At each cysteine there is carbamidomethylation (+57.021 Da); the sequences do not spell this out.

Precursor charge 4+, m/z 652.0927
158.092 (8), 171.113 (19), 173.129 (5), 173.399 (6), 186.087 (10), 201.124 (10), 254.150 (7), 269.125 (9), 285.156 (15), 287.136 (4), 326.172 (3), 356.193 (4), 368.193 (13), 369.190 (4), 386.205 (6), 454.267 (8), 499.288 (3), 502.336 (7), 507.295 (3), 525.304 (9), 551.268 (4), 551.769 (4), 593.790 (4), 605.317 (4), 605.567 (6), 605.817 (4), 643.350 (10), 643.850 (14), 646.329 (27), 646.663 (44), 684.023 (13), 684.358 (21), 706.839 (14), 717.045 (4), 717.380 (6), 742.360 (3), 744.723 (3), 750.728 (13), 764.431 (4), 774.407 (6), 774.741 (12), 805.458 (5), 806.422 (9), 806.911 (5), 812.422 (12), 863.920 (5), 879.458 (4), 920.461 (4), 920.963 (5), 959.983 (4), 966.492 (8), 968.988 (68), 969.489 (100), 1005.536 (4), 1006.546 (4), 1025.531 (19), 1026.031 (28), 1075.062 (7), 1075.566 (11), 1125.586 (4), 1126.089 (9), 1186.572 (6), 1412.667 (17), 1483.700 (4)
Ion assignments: 158.092 int NA-CO; 171.113 b2; 186.087 int NA; 201.124 y2-NH3; 269.125 int NAT-H2O; 285.156 b3; 287.136 int NAT; 326.172 int PLD; 356.193 b4; 386.205 int VNAT; 454.267 int PLDK; 502.336 y5; 525.304 int PLDKA; 593.790 y11 2+; 646.329 y18 3+; 646.663 y18 3+ isotope; 684.023 y19 3+; 684.358 y19 3+ isotope; 706.839 y13 2+; 717.045 y20 3+; 717.380 y20 3+ isotope; 742.360 y14 2+; 750.728 y21 3+; 764.431 y7; 774.407 y22 3+; 774.741 y22 3+ isotope; 812.422 y23 3+; 863.920 y16 2+; 879.458 y8; 920.461 y17 2+; 920.963 y17 2+ isotope; 959.983 y18-H2O 2+; 966.492 y9; 968.988 y18 2+; 969.489 y18 2+ isotope; 1025.531 y19 2+; 1026.031 y19 2+ isotope; 1075.062 y20 2+; 1075.566 y20 2+ isotope; 1125.586 y21 2+; 1126.089 y21 2+ isotope; 1186.572 y11; 1412.667 y13; 1483.700 y14
Peptide: AVNATVLPLDKAPEGYSDFDKGVAK
Certainty: 0.99
Monoisotopic mass: 2604.3435 Da | Precursor mass error: -0.7 ppm | Matched intensity: 84% | Backbone bonds with an ion: 15 of 24 | Order taken from the database: A1-V2, D10-K11, P13-E14, G15-Y16, F19-D20, K21-K25

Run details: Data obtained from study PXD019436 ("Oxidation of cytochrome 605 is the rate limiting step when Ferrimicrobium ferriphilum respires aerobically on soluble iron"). Species of origin: Ferrimicrobium acidiphilum DSM 19497. Recorded for this sample: run type: fraction series; strain: DSM 19497; material: cells; fraction: basic reverse phase fraction 10. Peptides were produced with trypsin as the protease. Fragmentation by HCD; spectra measured on Orbitrap Fusion.